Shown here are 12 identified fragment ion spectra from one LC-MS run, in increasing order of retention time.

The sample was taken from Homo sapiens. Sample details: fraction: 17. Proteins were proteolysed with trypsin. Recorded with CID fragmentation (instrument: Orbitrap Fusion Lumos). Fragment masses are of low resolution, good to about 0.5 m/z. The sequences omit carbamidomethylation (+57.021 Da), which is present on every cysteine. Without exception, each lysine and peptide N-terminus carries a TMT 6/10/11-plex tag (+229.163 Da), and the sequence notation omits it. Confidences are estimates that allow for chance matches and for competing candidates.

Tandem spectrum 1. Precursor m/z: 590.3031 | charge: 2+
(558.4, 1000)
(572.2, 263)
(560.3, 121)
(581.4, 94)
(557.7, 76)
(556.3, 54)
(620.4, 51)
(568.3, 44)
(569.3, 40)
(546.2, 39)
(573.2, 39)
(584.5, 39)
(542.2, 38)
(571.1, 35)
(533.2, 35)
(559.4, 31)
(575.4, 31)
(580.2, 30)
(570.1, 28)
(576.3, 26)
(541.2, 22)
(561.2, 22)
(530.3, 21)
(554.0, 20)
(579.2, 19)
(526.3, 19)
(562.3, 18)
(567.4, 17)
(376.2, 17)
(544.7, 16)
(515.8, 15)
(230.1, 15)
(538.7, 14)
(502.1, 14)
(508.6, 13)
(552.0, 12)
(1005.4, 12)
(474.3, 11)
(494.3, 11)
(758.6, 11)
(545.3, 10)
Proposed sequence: QM[Oxidation]DLNTGR - 0.90
Monoisotopic mass: 1178.5917 Da; Bonds covered: 1 of 7; Order not shown by the fragments: Q1-D3, L4-R8
Ion assignments: y5 560.3 | b3 620.4 | y5-H2O 542.2 | precursor-H2O(2+) 581.4 | y5 13C 561.2

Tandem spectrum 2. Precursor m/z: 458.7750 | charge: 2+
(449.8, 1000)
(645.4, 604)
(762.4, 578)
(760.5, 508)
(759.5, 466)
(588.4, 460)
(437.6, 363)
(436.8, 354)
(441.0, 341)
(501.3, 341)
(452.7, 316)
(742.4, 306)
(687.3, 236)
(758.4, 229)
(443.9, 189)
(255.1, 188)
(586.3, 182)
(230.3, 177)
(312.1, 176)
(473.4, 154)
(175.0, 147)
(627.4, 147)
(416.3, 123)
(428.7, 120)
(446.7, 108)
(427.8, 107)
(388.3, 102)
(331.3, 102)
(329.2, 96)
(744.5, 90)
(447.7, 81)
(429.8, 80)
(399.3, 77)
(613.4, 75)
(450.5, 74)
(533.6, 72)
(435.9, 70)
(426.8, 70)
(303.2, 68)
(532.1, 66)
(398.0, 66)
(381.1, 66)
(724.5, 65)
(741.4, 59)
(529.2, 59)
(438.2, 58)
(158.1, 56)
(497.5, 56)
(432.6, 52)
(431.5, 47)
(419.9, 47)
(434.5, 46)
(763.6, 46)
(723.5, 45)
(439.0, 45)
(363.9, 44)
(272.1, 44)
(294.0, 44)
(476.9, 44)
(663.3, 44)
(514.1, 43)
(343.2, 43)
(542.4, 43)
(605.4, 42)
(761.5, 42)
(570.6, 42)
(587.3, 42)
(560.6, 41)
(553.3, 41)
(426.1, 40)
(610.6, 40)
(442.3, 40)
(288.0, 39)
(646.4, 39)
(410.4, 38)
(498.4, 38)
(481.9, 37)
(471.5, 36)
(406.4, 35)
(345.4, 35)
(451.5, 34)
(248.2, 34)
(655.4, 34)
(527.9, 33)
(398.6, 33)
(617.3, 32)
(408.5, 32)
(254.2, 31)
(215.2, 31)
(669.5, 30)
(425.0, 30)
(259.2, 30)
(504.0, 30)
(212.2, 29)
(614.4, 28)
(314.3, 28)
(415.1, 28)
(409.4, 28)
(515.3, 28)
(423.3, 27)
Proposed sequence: TGLSGPR - 0.99
Monoisotopic mass: 915.5341 Da; Bonds covered: 6 of 6; Order not shown by the fragments: none
Ion assignments: y1 175.0 | y2 272.1 | y3 329.2 | y4 416.3 | y6 586.3 | b1 331.3 | b2 388.3 | b3 501.3 | b4 588.4 | b5 645.4 | b6 742.4 | y1-NH3 158.1 | y2-H2O 254.2 | y2-NH3 255.1 | y3-NH3 312.1 | b5-H2O 627.4 | a1 303.2 | a3 473.4 | precursor-H2O(2+) 449.8 | y6 13C 587.3 | b5 13C 646.4

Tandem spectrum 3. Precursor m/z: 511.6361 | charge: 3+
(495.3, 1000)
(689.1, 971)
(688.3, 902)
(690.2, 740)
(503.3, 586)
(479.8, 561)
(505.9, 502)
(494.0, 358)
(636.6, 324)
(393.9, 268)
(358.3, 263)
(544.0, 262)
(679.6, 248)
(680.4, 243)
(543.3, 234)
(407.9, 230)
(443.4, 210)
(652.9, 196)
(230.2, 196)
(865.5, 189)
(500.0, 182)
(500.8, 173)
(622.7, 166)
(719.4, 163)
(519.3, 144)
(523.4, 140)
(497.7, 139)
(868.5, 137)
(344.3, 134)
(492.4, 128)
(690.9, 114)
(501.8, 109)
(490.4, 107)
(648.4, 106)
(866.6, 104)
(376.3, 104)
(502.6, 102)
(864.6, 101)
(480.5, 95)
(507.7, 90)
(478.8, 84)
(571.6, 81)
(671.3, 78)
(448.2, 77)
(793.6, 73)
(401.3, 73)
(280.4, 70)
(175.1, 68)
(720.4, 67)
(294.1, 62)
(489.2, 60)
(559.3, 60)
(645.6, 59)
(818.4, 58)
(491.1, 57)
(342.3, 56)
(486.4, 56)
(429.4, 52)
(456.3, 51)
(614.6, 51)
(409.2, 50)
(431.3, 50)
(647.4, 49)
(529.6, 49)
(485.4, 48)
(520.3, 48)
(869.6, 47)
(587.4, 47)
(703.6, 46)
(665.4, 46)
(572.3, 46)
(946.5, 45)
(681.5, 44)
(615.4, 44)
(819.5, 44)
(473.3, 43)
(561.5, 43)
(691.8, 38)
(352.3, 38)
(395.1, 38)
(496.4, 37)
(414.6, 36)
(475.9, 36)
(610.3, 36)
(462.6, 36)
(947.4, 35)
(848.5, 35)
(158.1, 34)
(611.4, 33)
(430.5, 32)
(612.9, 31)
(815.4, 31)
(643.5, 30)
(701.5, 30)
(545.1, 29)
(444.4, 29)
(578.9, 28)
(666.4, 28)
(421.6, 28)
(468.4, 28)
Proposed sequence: KQVAEAWSR - 0.99
Monoisotopic mass: 1531.8877 Da; Bonds covered: 8 of 8; Order not shown by the fragments: none
Ion assignments: y1 175.1 | y3 448.2 | y4 519.3 | y5 648.4 | y6 719.4 | y7 818.4 | y8 946.5 | b1 587.4 | b2(2+) 358.3 | b3(2+) 407.9 | b4(2+) 443.4 | b5(2+) 507.7 | b6(2+) 543.3 | b7(2+) 636.6 | precursor-H2O(3+) 505.9 | y4 13C 520.3 | y6 13C 720.4

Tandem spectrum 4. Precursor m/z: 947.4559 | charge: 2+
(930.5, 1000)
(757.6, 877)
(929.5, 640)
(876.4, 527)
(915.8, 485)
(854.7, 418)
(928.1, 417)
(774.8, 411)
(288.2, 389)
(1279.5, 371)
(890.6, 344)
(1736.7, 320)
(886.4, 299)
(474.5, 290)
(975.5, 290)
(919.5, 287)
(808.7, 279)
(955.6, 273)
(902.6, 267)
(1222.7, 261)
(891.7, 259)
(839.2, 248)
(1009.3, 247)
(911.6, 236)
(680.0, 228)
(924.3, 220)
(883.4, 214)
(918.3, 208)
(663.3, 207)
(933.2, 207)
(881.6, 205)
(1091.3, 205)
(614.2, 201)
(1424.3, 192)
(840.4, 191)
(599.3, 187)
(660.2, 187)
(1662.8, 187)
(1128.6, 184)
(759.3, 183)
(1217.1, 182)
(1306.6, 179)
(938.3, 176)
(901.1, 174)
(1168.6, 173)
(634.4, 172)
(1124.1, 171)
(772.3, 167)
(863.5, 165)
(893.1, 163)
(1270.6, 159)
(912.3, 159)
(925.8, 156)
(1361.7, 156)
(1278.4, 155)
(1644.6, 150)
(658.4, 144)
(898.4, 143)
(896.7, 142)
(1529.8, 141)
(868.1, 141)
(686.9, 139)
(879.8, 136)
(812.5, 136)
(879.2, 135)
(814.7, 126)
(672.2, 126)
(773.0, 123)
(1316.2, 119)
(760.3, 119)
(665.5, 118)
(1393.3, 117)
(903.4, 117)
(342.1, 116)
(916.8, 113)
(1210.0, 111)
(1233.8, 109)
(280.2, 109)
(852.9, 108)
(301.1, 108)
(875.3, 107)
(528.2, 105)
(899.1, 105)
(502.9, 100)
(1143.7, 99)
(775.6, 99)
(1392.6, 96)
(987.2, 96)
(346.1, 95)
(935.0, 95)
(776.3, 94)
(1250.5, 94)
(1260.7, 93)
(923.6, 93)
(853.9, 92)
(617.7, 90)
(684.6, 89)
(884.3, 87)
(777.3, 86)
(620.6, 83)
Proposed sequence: GSQIGSCGTGVQWDGR - 0.90
Monoisotopic mass: 1892.9002 Da; Bonds covered: 8 of 15; Order not shown by the fragments: G1-Q3, G8-V11, W13-D14, G15-R16
Ion assignments: y9 975.5 | y11 1222.7 | y12 1279.5 | y13 1392.6 | b6 759.3 | b7 919.5 | b11 1233.8 | b12 1361.7 | b14 1662.8 | b13-H2O 1529.8

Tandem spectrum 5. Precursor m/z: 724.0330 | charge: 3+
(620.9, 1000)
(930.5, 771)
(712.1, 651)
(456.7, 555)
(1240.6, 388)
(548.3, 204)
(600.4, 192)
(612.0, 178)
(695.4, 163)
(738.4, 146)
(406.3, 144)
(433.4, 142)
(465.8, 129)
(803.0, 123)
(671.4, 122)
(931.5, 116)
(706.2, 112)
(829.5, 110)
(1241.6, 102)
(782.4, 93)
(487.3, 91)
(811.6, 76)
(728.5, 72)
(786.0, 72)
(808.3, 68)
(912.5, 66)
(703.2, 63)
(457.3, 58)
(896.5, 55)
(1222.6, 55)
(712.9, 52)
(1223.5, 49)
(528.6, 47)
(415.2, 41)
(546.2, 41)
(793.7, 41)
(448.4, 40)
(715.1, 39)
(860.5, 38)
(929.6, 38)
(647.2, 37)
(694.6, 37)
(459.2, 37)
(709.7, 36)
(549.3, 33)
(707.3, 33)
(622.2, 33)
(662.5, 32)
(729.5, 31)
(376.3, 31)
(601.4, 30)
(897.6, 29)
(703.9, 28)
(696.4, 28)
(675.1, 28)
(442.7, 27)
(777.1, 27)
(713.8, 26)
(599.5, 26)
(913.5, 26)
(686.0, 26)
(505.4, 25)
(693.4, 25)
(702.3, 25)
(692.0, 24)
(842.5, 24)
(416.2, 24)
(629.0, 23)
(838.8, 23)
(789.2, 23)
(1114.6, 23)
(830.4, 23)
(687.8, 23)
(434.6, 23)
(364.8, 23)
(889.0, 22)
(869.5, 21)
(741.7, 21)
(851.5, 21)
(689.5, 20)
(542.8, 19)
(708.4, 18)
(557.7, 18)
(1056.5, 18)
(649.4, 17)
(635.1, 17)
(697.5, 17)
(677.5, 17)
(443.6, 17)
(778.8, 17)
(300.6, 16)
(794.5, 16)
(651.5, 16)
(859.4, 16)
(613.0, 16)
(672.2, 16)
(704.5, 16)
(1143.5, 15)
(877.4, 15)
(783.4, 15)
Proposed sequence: DAAIQTTPSCNSFDGK - 0.99
Monoisotopic mass: 2169.0778 Da; Bonds covered: 12 of 15; Order not shown by the fragments: D1-A3, P8-S9
Ion assignments: y1 376.3 | y2 433.4 | y3 548.3 | y4 695.4 | y5 782.4 | y6 896.5 | y9 1240.6 | y9(2+) 620.9 | y10(2+) 671.4 | y12(2+) 786.0 | y13(2+) 842.5 | b3 487.3 | b4 600.4 | b5 728.5 | b6 829.5 | b7 930.5 | b7(2+) 465.8 | b9 1114.6 | b12(2+) 738.4 | y9-H2O(2+) 612.0 | b7-H2O 912.5 | b13-H2O(2+) 803.0 | y2 13C 434.6 | y3 13C 549.3 | b4 13C 601.4 | y4 13C 696.4 | y5 13C 783.4 | b6 13C 830.4 | y6 13C 897.6 | b7 13C 931.5 | y9 13C 1241.6

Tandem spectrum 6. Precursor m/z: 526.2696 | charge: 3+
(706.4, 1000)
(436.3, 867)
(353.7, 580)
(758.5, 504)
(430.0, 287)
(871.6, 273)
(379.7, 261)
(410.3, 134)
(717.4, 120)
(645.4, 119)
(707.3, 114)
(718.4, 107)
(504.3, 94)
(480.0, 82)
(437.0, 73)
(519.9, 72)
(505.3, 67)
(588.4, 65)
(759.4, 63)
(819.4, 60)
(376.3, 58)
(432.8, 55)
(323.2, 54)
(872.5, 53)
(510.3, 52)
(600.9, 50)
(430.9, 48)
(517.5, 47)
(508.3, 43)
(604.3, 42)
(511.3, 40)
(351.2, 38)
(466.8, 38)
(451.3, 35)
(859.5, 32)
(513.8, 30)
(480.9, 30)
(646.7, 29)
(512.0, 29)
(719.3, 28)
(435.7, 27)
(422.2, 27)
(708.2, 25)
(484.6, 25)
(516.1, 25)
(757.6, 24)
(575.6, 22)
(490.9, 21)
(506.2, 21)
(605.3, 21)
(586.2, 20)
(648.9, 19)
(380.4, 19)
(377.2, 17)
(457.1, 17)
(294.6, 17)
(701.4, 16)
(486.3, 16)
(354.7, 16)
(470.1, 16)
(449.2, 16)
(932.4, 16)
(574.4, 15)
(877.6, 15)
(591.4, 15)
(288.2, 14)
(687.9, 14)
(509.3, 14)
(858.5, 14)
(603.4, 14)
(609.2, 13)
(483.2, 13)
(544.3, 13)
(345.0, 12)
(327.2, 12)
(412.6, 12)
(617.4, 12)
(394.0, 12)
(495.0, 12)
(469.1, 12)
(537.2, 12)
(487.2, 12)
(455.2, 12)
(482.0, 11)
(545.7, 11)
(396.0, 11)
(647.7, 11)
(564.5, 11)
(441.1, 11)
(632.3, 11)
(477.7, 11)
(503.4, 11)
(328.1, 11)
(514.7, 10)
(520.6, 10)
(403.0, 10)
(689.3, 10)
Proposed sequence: ACLALLPCCNR - 0.99
Monoisotopic mass: 1575.7887 Da; Bonds covered: 3 of 10; Order not shown by the fragments: A1-A4, P7-R11
Ion assignments: y5 706.4 | y5(2+) 353.7 | y6 819.4 | y6(2+) 410.3 | y7(2+) 466.8 | b4 645.4 | b5 758.5 | b5(2+) 379.7 | b6 871.6 | b6(2+) 436.3 | y5 13C 707.3 | b5 13C 759.4 | b6 13C 872.5

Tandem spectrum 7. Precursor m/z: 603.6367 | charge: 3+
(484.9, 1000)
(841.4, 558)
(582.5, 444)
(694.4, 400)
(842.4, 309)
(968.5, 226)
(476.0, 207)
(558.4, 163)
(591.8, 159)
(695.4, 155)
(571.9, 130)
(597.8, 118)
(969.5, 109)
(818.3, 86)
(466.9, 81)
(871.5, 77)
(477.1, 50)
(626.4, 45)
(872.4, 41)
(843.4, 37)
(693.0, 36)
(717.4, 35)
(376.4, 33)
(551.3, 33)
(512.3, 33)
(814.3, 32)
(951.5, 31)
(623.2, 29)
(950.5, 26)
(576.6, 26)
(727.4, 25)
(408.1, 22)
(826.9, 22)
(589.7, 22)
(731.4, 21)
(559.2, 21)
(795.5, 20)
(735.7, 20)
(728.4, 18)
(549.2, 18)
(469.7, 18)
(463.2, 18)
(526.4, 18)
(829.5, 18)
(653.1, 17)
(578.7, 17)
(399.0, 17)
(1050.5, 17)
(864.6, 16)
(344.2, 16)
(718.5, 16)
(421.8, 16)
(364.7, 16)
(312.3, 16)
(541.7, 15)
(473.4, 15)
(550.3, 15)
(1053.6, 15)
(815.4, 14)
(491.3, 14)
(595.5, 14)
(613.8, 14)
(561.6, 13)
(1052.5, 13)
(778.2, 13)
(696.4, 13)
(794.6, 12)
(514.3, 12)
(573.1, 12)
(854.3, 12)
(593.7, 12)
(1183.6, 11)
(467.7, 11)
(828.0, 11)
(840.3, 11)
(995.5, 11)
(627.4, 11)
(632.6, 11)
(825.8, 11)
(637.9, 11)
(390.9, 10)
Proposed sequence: MDFAFPGSTNSLHR - 0.99
Monoisotopic mass: 1807.8878 Da; Bonds covered: 10 of 13; Order not shown by the fragments: M1-F3, L12-H13
Ion assignments: y4 512.3 | y5 626.4 | y6 727.4 | y7 814.3 | y8 871.5 | y9 968.5 | y9(2+) 484.9 | y10(2+) 558.4 | b3 623.2 | b4 694.4 | b5 841.4 | b11(2+) 693.0 | b13(2+) 818.3 | y9-H2O 950.5 | y9-NH3 951.5 | y9-H2O(2+) 476.0 | precursor-H2O(3+) 597.8 | y5 13C 627.4 | b4 13C 695.4 | y7 13C 815.4 | b5 13C 842.4 | y8 13C 872.4 | y9 13C 969.5

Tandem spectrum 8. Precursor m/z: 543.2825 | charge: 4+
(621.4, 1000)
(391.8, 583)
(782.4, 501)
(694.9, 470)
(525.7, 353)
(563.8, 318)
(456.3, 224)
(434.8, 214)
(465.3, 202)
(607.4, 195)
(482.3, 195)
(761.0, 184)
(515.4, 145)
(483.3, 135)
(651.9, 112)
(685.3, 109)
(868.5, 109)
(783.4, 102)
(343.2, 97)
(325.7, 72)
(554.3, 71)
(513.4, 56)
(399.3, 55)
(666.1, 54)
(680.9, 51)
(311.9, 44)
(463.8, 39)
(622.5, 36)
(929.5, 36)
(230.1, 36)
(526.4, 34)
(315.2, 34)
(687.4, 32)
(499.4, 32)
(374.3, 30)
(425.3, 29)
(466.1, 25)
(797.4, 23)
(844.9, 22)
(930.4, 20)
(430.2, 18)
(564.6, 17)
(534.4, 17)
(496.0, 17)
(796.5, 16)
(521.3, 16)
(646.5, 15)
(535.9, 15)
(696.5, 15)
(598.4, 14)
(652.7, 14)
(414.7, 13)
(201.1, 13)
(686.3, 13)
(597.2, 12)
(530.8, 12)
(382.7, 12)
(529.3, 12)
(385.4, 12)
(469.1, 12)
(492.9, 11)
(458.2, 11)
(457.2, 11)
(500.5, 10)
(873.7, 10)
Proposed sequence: DHPAFAPLYFPMELHR - 0.99
Monoisotopic mass: 2169.1033 Da; Bonds covered: 9 of 15; Order not shown by the fragments: D1-H2, P3-A4, P7-Y9, L14-R16
Ion assignments: y3 425.3 | y4 554.3 | y5 685.3 | y5(2+) 343.2 | y6 782.4 | y6(2+) 391.8 | y7 929.5 | y7(2+) 465.3 | y10(2+) 651.9 | y11(2+) 687.4 | y12(2+) 761.0 | y14(2+) 844.9 | y14(3+) 563.8 | b2 482.3 | b4(2+) 325.7 | b5 797.4 | b5(2+) 399.3 | b6 868.5 | b6(2+) 434.8 | b9(2+) 621.4 | b10(2+) 694.9 | y5 13C 686.3 | y6 13C 783.4 | y7 13C 930.4

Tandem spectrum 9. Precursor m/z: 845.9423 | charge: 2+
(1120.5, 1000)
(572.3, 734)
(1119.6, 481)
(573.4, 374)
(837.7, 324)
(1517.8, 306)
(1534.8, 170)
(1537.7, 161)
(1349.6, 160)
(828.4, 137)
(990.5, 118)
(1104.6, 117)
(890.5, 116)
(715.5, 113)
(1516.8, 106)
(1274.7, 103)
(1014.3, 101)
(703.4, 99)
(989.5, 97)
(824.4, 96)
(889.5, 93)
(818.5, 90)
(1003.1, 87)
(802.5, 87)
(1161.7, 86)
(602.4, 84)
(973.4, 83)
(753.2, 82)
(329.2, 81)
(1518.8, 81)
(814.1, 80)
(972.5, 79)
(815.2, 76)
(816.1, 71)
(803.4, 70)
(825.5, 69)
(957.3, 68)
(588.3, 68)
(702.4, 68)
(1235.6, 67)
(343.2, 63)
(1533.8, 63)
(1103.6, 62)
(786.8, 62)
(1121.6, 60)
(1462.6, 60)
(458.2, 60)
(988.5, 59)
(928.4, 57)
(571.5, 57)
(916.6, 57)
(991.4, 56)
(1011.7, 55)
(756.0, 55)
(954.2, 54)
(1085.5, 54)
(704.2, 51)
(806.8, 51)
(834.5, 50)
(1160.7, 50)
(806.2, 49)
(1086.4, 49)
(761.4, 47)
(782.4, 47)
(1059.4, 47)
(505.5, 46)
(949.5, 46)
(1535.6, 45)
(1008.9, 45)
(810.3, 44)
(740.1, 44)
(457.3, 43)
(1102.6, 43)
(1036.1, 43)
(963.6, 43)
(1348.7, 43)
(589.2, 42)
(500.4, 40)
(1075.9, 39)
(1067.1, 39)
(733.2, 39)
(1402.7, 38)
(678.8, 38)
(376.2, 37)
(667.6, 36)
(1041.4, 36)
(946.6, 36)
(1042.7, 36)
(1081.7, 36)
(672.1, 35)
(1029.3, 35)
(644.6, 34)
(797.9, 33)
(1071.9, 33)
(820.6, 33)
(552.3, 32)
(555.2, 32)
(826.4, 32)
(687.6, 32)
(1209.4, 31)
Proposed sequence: LNDMWTIGLQDR - 0.99
Monoisotopic mass: 1689.8711 Da; Bonds covered: 9 of 11; Order not shown by the fragments: L9-D11
Ion assignments: y5 588.3 | y7 802.5 | y8 988.5 | y9 1119.6 | y11 1348.7 | b1 343.2 | b2 457.3 | b3 572.3 | b4 703.4 | b5 889.5 | b6 990.5 | b7 1103.6 | b8 1160.7 | b11 1516.8 | y9-NH3 1102.6 | b6-H2O 972.5 | b6-NH3 973.4 | b7-H2O 1085.5 | b4 13C 704.2 | b6 13C 991.4

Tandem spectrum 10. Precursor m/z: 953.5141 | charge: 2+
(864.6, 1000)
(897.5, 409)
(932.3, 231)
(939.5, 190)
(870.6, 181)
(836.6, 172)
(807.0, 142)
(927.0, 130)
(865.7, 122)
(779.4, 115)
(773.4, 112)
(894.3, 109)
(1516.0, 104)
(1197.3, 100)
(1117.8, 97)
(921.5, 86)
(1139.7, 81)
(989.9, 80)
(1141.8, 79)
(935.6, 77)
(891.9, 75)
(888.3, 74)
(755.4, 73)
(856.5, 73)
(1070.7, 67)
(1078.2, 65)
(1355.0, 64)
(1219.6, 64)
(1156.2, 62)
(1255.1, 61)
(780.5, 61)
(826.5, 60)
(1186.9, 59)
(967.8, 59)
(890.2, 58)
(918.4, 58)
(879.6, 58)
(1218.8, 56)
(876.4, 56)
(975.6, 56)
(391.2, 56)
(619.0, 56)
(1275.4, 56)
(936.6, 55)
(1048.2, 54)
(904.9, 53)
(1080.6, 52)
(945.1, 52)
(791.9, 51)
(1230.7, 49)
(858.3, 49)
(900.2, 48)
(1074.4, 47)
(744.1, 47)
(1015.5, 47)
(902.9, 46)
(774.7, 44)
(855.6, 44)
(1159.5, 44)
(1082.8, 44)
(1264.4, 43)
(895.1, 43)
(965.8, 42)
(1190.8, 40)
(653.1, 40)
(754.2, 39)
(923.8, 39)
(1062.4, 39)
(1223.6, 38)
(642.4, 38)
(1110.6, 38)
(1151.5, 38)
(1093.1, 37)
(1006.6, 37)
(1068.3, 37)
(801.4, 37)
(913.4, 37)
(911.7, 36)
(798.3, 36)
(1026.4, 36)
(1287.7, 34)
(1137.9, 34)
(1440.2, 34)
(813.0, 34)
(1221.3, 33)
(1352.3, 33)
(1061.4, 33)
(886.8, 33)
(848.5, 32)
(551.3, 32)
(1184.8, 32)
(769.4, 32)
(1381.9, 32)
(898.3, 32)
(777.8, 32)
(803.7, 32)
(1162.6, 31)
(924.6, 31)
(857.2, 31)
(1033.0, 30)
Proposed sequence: GLQNLAYQLGLDESR - 0.90
Monoisotopic mass: 1905.0159 Da; Bonds covered: 7 of 14; Order not shown by the fragments: G1-N4, Y7-Q8, L11-D12, E13-R15
Ion assignments: y3 391.2 | y9 1080.6 | b4 642.4 | b5 755.4 | b6 826.5 | b8 1117.8 | b9 1230.7 | b10 1287.7 | b12 1516.0

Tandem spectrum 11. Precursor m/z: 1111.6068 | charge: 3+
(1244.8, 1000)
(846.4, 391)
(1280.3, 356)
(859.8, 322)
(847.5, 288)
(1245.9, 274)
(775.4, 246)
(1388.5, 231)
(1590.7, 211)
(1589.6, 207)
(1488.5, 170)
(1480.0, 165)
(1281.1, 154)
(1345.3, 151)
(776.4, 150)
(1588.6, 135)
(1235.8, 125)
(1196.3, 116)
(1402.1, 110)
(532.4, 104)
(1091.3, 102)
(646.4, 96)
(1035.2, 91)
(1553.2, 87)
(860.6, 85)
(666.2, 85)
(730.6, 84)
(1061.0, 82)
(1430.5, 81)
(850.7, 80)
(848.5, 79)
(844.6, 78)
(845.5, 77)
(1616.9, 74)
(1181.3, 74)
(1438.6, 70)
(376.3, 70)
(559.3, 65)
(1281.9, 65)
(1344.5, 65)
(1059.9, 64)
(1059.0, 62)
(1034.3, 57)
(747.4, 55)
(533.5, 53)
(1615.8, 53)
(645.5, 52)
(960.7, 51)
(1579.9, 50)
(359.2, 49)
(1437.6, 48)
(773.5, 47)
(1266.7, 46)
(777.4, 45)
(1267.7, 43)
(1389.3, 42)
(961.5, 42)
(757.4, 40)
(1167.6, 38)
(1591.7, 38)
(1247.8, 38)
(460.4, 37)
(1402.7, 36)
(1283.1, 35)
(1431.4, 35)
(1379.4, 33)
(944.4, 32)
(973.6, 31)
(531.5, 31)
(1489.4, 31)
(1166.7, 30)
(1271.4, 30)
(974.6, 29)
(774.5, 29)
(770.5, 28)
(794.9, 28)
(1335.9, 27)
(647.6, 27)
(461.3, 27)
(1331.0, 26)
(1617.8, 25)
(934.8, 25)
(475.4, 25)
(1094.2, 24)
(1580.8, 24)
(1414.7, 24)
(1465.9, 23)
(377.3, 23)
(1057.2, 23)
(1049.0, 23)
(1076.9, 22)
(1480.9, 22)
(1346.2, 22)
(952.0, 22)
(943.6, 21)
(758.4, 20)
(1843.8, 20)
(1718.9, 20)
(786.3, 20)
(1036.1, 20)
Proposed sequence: ETVSEAPPLLFSDEEEKEAQLGVK - 0.99
Monoisotopic mass: 3331.8008 Da; Bonds covered: 19 of 23; Order not shown by the fragments: P8-L10, S12-D13
Ion assignments: y1 376.3 | y2 475.4 | y3 532.4 | y4 645.5 | y5 773.5 | y6 844.6 | y7 973.6 | y8(2+) 666.2 | y9(2+) 730.6 | y11(2+) 859.8 | y13(2+) 960.7 | b1 359.2 | b2 460.4 | b3 559.3 | b4 646.4 | b5 775.4 | b6 846.4 | b7 943.6 | b10 1266.7 | b13 1615.8 | b5-H2O 757.4 | a5 747.4 | y1 13C 377.3 | b5-H2O 13C 758.4 | y5 13C 774.5 | b5 13C 776.4 | b10 13C 1267.7

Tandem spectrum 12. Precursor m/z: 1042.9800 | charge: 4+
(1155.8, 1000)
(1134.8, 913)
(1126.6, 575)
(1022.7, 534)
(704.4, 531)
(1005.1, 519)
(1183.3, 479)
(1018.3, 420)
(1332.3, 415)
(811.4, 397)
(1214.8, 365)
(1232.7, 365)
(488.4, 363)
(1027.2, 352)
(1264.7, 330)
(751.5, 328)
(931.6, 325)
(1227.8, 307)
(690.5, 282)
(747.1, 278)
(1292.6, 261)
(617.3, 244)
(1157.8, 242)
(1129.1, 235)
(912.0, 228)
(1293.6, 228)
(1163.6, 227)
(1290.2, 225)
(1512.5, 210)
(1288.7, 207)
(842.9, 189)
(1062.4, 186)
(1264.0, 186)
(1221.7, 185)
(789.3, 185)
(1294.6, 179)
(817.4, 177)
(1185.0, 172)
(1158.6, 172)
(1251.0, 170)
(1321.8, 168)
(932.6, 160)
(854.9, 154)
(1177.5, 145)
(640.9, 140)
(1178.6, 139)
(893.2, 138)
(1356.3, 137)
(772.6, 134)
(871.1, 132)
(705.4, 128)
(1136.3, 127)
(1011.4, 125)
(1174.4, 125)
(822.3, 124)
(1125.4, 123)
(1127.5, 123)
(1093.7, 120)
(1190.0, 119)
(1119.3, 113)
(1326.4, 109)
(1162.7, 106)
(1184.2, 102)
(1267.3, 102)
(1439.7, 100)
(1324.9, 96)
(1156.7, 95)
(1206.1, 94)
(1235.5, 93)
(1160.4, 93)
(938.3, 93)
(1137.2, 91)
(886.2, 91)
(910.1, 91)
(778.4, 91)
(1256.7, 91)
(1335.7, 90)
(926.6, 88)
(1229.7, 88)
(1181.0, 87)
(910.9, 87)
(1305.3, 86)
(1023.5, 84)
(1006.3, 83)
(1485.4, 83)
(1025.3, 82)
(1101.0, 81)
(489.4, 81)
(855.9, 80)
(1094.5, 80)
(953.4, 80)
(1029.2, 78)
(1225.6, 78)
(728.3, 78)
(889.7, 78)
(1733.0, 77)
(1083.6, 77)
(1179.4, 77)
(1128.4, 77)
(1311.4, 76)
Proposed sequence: DNGPDGM[Oxidation]EPEGVIESNWNEIVDSFDDMNLSESLLR - 0.90
Monoisotopic mass: 4167.8728 Da; Bonds covered: 11 of 34; Order not shown by the fragments: D1-D5, G6-I20, D22-S23, D26-M27, S32-R35
Ion assignments: y4 488.4 | y5 617.3 | y6 704.4 | y7 817.4 | y8 931.6 | y10 1177.5 | y11 1292.6 | y12 1439.7 | y15(2+) 871.1 | b5 728.3 | b20(2+) 1214.8 | b21(2+) 1264.7 | b20-H2O(2+) 1206.1 | y4 13C 489.4 | y6 13C 705.4 | y8 13C 932.6 | y11 13C 1293.6